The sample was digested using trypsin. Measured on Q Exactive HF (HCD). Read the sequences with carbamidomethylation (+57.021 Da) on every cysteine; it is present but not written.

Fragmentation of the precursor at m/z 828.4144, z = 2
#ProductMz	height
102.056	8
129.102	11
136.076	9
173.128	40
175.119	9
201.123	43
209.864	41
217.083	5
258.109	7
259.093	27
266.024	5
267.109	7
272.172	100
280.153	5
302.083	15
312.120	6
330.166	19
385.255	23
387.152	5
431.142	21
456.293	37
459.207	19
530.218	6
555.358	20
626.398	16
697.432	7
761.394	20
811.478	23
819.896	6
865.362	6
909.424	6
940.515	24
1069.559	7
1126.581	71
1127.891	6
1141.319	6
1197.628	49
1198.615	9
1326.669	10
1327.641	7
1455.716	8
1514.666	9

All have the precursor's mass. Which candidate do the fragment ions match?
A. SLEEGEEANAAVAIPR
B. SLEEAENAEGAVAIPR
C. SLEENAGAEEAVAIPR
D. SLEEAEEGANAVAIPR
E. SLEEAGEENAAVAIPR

SLEEAGEENAAVAIPR (E).

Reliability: almost certain, 99%
Fragment annotation:
  175.119 y1
  272.172 y2
  385.255 y3
  456.293 y4
  555.358 y5
  626.398 y6
  697.432 y7
  811.478 y8
  940.515 y9
  1069.559 y10
  1126.581 y11
  1197.628 y12
  1326.669 y13
  1455.716 y14
  201.123 b2
  330.166 b3
  459.207 b4
  173.128 a2
  819.896 precursor-NH3(2+)
  258.109 internal EAG
  259.093 internal EE
  387.152 internal EEAG
  102.056 immonium E